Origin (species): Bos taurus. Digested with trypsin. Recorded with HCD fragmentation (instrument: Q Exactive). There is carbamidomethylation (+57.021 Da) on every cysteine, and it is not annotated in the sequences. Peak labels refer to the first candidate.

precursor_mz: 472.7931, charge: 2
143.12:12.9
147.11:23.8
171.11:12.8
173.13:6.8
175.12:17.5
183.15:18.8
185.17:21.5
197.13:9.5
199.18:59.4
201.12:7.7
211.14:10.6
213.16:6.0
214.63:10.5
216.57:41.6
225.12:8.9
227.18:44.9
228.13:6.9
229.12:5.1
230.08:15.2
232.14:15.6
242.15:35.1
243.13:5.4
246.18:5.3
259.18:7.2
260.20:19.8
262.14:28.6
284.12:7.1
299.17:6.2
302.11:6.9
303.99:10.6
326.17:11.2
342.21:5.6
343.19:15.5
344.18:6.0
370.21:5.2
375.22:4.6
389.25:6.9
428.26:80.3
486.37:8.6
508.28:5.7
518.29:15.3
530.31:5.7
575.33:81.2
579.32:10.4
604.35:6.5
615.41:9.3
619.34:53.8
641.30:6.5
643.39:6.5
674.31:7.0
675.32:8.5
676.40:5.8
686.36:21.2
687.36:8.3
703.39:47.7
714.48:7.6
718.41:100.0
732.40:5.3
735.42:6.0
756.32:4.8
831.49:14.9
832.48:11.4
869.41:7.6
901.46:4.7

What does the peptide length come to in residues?
8 residues.

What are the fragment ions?
| m/z | ion |
|---|---|
| 175.12 | y1 |
| 389.25 | y3 |
| 518.29 | y4 |
| 619.34 | y5 |
| 718.41 | y6 |
| 831.49 | y7 |
| 227.18 | b2 |
| 199.18 | a2 |
| 326.17 | int(TEL-H2O) |
| 344.18 | int(TEL) |

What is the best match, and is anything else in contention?
#1 LLVTELTR (99%)

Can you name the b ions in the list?
b2.

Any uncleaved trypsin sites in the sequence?
It has none.

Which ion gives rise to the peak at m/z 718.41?
At m/z 718.41 the ion is y6, which denotes the last 6 residues (VTELTR), charge 1+.

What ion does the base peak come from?
m/z 718.41 is assigned as y6, that is, the last 6 residues (VTELTR), charge 1+.